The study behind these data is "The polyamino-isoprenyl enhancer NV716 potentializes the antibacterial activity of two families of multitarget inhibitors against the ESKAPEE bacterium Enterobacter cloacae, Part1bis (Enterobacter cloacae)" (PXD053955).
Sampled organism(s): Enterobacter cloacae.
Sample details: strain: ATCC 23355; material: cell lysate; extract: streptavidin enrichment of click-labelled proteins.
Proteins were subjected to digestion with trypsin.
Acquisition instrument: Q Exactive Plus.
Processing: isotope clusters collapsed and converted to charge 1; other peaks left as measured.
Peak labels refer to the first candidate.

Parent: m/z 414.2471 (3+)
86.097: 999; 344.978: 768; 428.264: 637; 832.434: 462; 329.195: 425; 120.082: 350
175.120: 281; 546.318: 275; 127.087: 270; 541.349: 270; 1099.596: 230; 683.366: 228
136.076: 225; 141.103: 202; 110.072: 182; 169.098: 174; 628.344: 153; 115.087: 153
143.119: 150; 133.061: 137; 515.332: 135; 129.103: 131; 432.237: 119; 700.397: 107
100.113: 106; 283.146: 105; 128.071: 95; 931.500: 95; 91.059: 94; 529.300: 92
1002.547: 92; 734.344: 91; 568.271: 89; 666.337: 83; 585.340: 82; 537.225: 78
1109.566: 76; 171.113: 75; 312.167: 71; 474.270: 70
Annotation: 86.097 = immonium L/I, 120.082 = immonium F, 175.120 = y1, 312.167 = y3-NH3, 329.195 = y3, 428.264 = y4, 432.237 = b3, 541.349 = y5, 683.366 = b5-NH3, 700.397 = b5
Sequences that fit:
1) QRFPK(+43.01)IVGPR | 40%
2) something unlisted | 60%